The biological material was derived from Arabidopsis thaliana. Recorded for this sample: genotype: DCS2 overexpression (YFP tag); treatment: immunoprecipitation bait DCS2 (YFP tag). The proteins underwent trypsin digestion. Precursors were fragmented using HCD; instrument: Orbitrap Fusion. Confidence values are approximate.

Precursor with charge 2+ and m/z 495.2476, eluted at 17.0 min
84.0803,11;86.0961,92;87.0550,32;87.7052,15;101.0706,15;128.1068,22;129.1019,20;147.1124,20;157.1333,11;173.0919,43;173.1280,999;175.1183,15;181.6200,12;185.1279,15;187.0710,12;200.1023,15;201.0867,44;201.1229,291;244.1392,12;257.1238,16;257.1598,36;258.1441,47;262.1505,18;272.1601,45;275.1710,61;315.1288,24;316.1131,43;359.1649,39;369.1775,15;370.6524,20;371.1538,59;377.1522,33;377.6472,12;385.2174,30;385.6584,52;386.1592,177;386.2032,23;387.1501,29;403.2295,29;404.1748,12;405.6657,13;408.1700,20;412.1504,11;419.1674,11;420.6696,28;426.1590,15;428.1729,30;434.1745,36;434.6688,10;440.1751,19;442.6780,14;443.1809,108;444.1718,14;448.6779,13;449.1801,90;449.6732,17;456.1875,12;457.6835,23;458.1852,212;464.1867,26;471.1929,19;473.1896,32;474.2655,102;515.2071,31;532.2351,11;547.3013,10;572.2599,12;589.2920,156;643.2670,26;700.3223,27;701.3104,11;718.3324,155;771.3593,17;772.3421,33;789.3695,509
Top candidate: SLAEDAQQK
Chance of being right: 0.99
Theoretical neutral mass: 988.4825 Da
Termini: one end was not made by the enzyme
Order not shown by the fragments: S1-L2
Peak labels: 173.1280 a2, 789.3695 y7, 201.1229 b2, 589.2920 y5, 718.3324 y6, 474.2655 y4, 86.0961 imm L/I, 275.1710 y2, 258.1441 y2-NH3, 272.1601 b3, 201.0867 AE internal, 316.1131 AED internal, 173.0919 AE-CO internal, 257.1598 y2-H2O, 772.3421 y7-NH3, 385.2174 y3-H2O, 387.1501 AEDA internal, 403.2295 y3, 700.3223 y6-H2O, 315.1288 DAQ internal, 386.2032 y3-NH3, 129.1019 y1-H2O, 147.1124 y1, 771.3593 y7-H2O, 257.1238 QQ internal, 101.0706 imm Q, 185.1279 LA internal, 200.1023 AQ internal, 444.1718 EDAQ internal, 187.0710 DA internal, 157.1333 LA-CO internal, 701.3104 y6-NH3, 84.0803 imm K-NH3